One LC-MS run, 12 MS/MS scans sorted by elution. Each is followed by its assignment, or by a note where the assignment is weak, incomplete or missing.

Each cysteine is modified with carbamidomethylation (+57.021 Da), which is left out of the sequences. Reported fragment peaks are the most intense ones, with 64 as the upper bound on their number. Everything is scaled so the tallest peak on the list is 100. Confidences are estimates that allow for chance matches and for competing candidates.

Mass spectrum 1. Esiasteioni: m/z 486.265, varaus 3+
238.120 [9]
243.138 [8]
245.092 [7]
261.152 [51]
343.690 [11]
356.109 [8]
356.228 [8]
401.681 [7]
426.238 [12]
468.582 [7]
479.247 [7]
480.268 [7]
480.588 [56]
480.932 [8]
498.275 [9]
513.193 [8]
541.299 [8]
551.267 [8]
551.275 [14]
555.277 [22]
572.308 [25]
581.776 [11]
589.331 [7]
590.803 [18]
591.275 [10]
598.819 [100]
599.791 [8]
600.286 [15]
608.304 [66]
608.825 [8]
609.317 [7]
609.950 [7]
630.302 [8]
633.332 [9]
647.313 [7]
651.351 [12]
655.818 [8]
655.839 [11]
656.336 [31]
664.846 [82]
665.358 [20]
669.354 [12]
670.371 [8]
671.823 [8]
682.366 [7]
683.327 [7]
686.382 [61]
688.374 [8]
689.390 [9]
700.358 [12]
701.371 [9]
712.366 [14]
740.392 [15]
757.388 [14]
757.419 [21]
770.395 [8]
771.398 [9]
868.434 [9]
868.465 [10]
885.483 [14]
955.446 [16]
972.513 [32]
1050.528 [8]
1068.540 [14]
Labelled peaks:
y2: 261.152
y5: 589.331
y6: 686.382
y6++: 343.690
y7: 757.419
y8: 885.483
y9: 972.513
y10++: 551.275
y11++: 608.304
y12++: 664.846
b3: 356.228
b4++: 243.138
b5: 572.308
b6: 700.358
b7: 771.398
b8: 868.465
b10++: 541.299
b11++: 598.819
b12++: 655.839
y6-NH3: 669.354
y7-NH3: 740.392
y11-NH3++: 599.791
y12-NH3++: 656.336
b5-NH3: 555.277
b6-NH3: 683.327
b12-NH3++: 647.313
prec-H2O+++: 480.268
prec-NH3+++: 480.588
Suggested sequence: KLNESQAPK(me)ADNK
ID confidence: medium
Alternative assignments: KLNESQAPKAD(me)NK, very low

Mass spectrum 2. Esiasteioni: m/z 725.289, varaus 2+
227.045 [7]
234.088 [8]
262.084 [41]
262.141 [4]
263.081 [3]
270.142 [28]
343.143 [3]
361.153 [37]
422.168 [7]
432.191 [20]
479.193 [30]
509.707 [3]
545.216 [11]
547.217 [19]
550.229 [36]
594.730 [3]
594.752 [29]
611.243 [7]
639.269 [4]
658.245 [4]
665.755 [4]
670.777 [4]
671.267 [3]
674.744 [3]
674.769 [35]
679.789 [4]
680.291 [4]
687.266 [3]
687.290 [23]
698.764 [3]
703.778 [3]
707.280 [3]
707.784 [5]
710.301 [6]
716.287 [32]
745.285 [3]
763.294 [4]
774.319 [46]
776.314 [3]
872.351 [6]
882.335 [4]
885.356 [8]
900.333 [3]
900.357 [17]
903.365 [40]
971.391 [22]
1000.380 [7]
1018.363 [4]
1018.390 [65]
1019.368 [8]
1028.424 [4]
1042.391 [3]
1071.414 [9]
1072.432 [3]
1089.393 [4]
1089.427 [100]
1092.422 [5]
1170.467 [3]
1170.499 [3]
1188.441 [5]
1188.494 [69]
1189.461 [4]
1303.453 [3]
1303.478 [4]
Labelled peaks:
y5: 550.229
y6: 687.290
y7: 774.319
y8: 903.365
y9: 1018.390
y10: 1089.427
y10++: 545.216
y11: 1188.494
y11++: 594.752
y12++: 674.769
b2: 262.084
b3: 361.153
b4: 432.191
b5: 547.217
b7: 763.294
b8: 900.357
b9++: 479.193
b12: 1303.478
y8-H2O: 885.356
y9-H2O: 1000.380
y10-H2O: 1071.414
y11-H2O: 1170.499
y12-H2O++: 665.755
b3-H2O: 343.143
b6-H2O: 658.245
b7-H2O: 745.285
b8-H2O: 882.335
a2: 234.088
prec-H2O++: 716.287
Suggested sequence: TCVADESHGGCEK
ID confidence: medium

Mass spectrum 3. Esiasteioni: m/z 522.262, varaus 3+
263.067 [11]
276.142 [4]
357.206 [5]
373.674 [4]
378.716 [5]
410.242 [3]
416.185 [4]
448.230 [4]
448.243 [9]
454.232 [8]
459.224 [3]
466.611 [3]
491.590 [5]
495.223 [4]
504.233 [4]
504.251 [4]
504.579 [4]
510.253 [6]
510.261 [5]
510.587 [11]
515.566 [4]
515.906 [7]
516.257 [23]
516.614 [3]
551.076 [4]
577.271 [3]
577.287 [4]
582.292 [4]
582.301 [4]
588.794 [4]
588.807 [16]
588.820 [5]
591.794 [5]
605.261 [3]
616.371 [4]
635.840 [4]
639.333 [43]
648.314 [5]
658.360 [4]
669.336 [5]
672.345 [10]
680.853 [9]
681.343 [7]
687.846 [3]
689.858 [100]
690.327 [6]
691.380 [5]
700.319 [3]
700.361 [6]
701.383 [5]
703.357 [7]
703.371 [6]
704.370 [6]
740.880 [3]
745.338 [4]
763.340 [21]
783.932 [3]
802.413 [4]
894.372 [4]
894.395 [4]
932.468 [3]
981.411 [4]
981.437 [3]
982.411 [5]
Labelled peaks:
y4: 448.243
y5: 577.287
y6: 648.314
y7: 763.340
y11++: 588.807
y12++: 639.333
y13++: 689.858
b7: 703.357
b9++: 459.224
y7-H2O: 745.338
y13-H2O++: 680.853
y13-NH3++: 681.343
prec-H2O+++: 516.257
Suggested sequence: GETTTK(me)AVDAETAEK
ID confidence: fairly high
Matched intensity: 51%; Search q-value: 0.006

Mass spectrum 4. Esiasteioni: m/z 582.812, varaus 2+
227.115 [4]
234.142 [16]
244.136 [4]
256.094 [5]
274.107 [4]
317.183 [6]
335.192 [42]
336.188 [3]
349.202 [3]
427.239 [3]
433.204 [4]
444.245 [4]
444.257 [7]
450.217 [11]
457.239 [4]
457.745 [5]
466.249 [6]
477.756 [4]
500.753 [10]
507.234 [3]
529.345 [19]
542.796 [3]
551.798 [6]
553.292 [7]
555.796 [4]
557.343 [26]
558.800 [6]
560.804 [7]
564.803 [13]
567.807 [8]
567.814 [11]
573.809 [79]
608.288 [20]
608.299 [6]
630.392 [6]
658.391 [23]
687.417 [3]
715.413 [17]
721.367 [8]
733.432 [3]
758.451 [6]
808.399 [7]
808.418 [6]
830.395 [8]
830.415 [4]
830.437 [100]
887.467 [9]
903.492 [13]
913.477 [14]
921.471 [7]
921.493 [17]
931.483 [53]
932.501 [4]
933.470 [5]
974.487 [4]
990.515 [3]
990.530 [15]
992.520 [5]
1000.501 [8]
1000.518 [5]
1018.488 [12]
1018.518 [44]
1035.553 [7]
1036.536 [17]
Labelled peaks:
y2: 234.142
y3: 335.192
y4: 450.217
y5: 507.234
y6: 608.288
y7: 721.367
y8: 808.399
y9: 921.493
b2: 244.136
b4: 444.257
b5: 557.343
b6: 658.391
b7: 715.413
b8: 830.437
b9: 931.483
b9++: 466.249
b10: 1018.518
y3-H2O: 317.183
y9-H2O: 903.492
b2-NH3: 227.115
b7-H2O++: 349.202
b9-H2O: 913.477
b9-H2O++: 457.239
b10-H2O: 1000.501
b10-H2O++: 500.753
a5: 529.345
a6: 630.392
a7: 687.417
a10: 990.515
prec-H2O++: 573.809
Suggested sequence: SRISITGDTSK
ID confidence: medium

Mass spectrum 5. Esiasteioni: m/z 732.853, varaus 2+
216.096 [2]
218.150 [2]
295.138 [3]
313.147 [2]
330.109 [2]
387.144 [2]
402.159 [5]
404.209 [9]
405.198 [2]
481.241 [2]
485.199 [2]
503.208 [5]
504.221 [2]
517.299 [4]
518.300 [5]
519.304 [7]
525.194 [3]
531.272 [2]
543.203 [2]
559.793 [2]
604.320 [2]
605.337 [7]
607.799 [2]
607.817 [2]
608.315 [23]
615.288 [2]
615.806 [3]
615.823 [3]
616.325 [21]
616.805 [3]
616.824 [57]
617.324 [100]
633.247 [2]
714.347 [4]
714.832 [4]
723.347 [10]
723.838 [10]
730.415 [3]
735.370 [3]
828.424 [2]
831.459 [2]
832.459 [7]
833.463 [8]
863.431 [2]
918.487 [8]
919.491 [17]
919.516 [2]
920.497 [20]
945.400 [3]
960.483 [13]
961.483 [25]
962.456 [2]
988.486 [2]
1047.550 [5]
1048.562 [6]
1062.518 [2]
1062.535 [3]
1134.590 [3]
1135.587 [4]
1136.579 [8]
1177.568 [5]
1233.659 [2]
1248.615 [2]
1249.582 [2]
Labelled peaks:
y6: 604.320
y7: 735.370
y8: 863.431
y9: 960.483
y10++: 531.272
b2: 216.096
b4: 402.159
b5: 503.208
y12-H2O++: 615.288
b5-H2O: 485.199
y9 M+1: 961.483
Suggested sequence: TNADTPQMASDAIK picked at isotope +2
ID confidence: fairly high
Matched intensity: 13%; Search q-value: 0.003

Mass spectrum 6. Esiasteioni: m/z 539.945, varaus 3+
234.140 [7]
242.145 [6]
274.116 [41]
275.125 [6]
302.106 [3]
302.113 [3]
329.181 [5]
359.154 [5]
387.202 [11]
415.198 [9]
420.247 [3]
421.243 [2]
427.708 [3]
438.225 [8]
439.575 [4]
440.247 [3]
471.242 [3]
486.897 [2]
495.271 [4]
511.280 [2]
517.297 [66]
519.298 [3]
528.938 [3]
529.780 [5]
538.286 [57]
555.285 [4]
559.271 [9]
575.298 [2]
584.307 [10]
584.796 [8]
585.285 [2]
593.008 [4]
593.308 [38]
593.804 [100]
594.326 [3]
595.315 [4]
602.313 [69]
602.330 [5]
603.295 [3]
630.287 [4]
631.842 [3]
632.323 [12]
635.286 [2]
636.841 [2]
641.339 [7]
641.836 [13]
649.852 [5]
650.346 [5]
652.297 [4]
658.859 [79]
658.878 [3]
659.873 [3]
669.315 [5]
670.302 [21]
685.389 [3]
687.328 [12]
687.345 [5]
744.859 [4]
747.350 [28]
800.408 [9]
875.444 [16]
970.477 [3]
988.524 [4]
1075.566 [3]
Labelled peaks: none made
Suggested sequence: unidentified

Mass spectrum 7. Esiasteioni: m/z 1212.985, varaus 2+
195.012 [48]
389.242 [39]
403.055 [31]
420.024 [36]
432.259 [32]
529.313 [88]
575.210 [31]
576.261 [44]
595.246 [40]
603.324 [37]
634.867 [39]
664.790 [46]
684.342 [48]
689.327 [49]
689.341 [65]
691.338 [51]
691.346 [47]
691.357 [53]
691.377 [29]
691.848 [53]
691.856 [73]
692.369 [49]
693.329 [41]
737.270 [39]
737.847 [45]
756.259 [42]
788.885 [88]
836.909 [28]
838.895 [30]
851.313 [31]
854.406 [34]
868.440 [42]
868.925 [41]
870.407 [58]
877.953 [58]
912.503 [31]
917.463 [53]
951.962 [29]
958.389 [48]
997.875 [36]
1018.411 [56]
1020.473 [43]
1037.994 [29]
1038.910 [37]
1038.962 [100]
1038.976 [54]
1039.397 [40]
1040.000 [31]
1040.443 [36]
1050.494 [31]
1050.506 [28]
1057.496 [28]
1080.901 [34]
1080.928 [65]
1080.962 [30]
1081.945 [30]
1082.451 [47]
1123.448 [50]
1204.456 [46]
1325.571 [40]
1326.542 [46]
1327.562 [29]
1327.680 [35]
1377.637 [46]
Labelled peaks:
y4: 432.259
y5: 529.313
y6: 689.341
y9: 1050.506
b5: 595.246
b6-H2O: 737.270
b7-H2O: 851.313
Suggested sequence: YTNTDCNGCGACFDVCPAVSR picked at isotope +1
ID confidence: medium
Alternative assignments: YTNTDCN(deam)GCGACFDVCPAVSR, very low

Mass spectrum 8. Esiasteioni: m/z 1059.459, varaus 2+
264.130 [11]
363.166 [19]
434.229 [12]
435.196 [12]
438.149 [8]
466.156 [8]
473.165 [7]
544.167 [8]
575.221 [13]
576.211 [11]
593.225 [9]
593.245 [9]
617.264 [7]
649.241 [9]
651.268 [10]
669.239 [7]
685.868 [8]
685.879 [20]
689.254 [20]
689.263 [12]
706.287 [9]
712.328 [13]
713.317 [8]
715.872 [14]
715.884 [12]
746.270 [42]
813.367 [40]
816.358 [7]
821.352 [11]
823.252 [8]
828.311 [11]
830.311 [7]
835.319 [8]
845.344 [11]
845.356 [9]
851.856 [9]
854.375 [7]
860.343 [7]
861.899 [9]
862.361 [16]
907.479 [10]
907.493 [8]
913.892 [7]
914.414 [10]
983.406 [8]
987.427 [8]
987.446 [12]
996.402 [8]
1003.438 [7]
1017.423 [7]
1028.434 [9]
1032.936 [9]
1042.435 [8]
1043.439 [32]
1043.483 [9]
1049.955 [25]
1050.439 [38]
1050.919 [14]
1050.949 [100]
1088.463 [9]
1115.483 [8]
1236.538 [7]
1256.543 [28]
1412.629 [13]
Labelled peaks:
y4: 434.229
y11: 1256.543
y13: 1412.629
y15++: 821.352
y17++: 913.892
b3: 363.166
b6: 706.287
b8: 862.361
b6-NH3: 689.254
b7-NH3: 746.270
b8-NH3: 845.344
b11-H2O: 1115.483
a2: 264.130
prec-H2O++: 1050.439
prec-NH3++: 1050.949
Suggested sequence: QYANDNGVDGVWSYDDATK
ID confidence: low

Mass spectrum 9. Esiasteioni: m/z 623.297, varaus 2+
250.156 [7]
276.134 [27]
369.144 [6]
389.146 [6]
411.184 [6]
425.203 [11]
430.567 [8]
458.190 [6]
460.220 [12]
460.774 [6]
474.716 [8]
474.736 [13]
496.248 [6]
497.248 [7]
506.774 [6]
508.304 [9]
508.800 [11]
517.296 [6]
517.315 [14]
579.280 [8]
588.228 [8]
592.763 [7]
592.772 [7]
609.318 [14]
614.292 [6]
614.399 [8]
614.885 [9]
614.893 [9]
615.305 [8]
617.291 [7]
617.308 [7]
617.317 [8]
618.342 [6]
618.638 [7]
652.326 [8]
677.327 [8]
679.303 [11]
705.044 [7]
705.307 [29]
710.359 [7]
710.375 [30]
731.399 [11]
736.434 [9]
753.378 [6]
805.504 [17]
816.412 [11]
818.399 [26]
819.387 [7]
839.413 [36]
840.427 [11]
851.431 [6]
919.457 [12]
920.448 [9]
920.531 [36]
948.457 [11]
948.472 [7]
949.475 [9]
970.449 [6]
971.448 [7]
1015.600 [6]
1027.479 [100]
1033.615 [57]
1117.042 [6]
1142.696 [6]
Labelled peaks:
y3: 425.203
y4: 496.248
y5: 609.318
y6: 710.375
y7: 839.413
y8: 970.449
y9: 1027.479
b3: 276.134
prec-H2O++: 614.292
y8 M+1: 971.448
Suggested sequence: AFGMETIAYDK
ID confidence: high
Matched intensity: 30%; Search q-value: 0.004; Peptide ends: one end was not made by the enzyme

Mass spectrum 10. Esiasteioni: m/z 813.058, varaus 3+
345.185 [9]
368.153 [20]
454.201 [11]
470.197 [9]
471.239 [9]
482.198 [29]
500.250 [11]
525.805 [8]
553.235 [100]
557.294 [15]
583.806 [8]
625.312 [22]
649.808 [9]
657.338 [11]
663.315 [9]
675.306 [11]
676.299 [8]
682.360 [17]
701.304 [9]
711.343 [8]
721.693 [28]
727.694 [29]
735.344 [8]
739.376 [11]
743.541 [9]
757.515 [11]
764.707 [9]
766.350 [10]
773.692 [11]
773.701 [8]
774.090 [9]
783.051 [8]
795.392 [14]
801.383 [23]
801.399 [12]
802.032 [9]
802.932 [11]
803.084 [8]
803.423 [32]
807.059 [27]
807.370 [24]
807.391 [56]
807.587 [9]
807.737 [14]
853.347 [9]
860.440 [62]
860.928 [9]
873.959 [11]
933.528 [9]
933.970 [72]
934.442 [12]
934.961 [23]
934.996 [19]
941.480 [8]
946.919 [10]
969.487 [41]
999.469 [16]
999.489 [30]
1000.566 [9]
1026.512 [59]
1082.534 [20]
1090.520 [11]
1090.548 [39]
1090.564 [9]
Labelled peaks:
y5: 675.306
y8: 999.489
y8++: 500.250
y10++: 625.312
y13++: 802.932
y14++: 860.440
y15++: 933.970
y16++: 969.487
y17++: 1026.512
y18++: 1090.548
b11++: 663.315
b3-H2O: 368.153
b4-H2O: 482.198
b5-H2O: 553.235
b12-NH3++: 711.343
prec-H2O+++: 807.059
prec-NH3+++: 807.391
Suggested sequence: EQQNAFDEILHLPNLNEEQR
ID confidence: medium

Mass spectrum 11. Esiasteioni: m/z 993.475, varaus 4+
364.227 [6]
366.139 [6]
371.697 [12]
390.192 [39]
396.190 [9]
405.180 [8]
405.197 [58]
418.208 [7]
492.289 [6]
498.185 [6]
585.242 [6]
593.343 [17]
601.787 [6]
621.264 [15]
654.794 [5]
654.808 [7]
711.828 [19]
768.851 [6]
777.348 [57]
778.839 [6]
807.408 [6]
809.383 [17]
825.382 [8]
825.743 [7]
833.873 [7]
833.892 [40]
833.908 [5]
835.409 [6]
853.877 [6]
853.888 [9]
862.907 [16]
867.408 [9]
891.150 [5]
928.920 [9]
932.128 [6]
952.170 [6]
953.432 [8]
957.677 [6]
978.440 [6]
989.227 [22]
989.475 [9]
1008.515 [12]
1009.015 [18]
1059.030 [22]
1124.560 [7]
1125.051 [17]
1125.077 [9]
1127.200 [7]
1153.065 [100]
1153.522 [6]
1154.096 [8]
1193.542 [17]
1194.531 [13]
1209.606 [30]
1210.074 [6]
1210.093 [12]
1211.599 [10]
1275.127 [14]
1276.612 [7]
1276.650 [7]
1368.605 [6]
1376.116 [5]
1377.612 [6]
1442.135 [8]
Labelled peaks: none made
Suggested sequence: none found

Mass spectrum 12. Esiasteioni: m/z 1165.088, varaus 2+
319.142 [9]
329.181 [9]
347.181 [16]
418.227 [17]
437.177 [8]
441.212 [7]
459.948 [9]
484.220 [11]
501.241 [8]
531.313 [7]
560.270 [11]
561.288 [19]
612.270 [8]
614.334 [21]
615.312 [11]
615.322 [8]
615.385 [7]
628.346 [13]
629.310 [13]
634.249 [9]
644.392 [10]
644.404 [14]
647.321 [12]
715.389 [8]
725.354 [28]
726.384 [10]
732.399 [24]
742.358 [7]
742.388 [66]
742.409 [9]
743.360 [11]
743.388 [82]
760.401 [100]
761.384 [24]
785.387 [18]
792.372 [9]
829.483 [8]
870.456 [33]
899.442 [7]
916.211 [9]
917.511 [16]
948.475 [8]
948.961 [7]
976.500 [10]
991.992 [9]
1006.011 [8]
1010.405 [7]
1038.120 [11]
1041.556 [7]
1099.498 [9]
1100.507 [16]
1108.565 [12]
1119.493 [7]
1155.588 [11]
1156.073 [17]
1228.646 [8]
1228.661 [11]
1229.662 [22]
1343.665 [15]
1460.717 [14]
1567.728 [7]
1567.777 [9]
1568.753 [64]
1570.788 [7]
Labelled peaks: none made
Suggested sequence: unidentified

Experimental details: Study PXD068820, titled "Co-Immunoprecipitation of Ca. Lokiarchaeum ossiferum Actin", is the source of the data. In terms of species, the sample is from Candidatus Lokiarchaeum ossiferum. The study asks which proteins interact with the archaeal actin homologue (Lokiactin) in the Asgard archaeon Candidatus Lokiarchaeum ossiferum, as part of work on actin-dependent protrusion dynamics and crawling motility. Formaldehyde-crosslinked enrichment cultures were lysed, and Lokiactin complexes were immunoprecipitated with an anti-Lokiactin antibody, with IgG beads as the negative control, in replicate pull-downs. Sample details: material: formaldehyde-crosslinked cell lysate; treatment: IgG beads (control); extract: immunoprecipitation, on-bead digest. Digestion was done with trypsin. Instrument of acquisition: timsTOF HT.